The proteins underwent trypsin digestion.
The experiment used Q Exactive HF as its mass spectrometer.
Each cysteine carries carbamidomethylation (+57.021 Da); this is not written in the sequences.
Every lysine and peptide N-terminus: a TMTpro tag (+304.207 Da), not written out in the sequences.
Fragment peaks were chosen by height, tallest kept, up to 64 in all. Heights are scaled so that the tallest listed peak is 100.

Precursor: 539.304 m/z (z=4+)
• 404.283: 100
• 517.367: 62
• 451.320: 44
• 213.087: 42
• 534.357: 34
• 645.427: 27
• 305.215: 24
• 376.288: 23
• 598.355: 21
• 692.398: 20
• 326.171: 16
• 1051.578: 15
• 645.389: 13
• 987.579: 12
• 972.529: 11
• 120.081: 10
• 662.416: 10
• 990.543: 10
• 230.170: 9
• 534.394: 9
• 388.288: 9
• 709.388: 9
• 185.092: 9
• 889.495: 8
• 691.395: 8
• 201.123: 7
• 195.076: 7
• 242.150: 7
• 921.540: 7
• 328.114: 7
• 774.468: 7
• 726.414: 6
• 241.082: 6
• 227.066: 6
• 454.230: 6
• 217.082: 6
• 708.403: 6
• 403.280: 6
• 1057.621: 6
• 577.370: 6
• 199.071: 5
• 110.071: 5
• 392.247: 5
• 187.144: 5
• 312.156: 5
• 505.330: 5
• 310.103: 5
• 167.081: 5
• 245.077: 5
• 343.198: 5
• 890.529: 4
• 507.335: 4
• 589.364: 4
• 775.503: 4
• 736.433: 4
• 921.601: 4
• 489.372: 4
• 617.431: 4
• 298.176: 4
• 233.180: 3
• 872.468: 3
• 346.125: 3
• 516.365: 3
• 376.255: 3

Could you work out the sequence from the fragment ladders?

Taking the precursor at m/z 539.304 with its charge of 4+, we get a neutral mass of 2153.187 Da.

Take water plus a proton (19.018) as the start and read the y series from the C-terminus:
y1 451.320: +432.302 = K(+304.21)
y2 598.355: +147.035 = M(+15.99)
y3 726.414: +128.059 = Q
y 1051.578: +325.164 = a gap, not read here
MH+ - last y ion: 1102.62 = a gap, not read here

b ladder, starting at 1.007 for a proton, read from the N-terminus:
b1 404.283: +403.276 = V with the terminal +304.21
b2 517.367: +113.084 = L/I
b3 645.427: +128.060 = Q
b4 774.468: +129.041 = E
b5 889.495: +115.027 = D
b6 990.543: +101.048 = T

Between the cleavages of b 990.543 and y 1051.578, by the precursor mass: 113.08 = L/I

From these steps alone: VLQEDTL(325.164 Da)QM(+15.99)K. I and L are not distinguished.

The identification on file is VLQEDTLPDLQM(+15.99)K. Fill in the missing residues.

The gap of 325.164 is PDL, calculated 325.164.
Whole peptide: calculated 2153.190 Da, measured 2153.187.

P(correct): 99%
Labelled peaks:
b1: 404.283
b2: 517.367
y1: 451.320
internal PD: 213.087
y2-CH4SO: 534.357
b3: 645.427
tag ion: 305.215
a1: 376.288
y2: 598.355
internal LPD: 326.171
y6: 1051.578
y6-CH4SO: 987.579
b6-H2O: 972.529
y3-CH4SO: 662.416
b6: 990.543
y3-NH3: 709.388
internal PD-CO: 185.092
b5: 889.495
internal LQ: 242.150
internal EDT-H2O: 328.114
b4: 774.468
y3: 726.414
internal ED-H2O: 227.066
internal PDLQ: 454.230
internal DT: 217.082
y3-H2O: 708.403
internal DT-H2O: 199.071
internal ED: 245.077
y5-CH4SO: 890.529
y4-CH4SO: 775.503
a2: 489.372
a3: 617.431
b5-NH3: 872.468
internal EDT: 346.125